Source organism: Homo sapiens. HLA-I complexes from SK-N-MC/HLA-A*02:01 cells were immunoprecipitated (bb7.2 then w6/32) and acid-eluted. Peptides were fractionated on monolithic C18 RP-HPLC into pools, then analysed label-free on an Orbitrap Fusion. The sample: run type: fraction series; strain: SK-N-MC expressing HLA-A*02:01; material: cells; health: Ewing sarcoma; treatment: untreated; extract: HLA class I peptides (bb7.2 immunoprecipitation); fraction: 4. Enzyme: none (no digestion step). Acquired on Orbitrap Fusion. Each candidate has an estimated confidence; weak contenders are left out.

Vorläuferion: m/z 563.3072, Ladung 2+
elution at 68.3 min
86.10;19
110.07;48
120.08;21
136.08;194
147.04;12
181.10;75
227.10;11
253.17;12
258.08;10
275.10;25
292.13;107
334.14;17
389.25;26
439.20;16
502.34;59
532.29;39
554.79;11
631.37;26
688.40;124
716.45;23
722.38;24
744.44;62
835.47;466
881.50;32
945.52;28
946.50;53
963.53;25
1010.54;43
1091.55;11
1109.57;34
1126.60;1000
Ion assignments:
- b4, 532.29
- b6, 744.44
- b7, 881.50
- b8, 1010.54
- y2-H2O, 227.10
- b2-NH3, 253.17
- a6, 716.45
- prec-NH3^2, 554.79
- imm. L/I, 86.10
- imm. H, 110.07
- imm. F, 120.08
Top candidate: RLFDVLHEP (90%)
Modifications: none | Elemental formula: C52H80N14O14 | Matched intensity: 12% | Backbone bonds with an ion: 4 of 8 | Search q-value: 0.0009 | Protein: DNA excision repair protein ERCC-1 (ERCC1, P07992) | Residues: 284-292 | Measured neutral mass: 1124.600 Da
Looks chimeric with: YQFGEIRTI/2 at m/z 563.80, with b2 292.13, y3 389.25, b3 439.20, y4 502.34, y6 688.40, y7 835.47, y8 963.53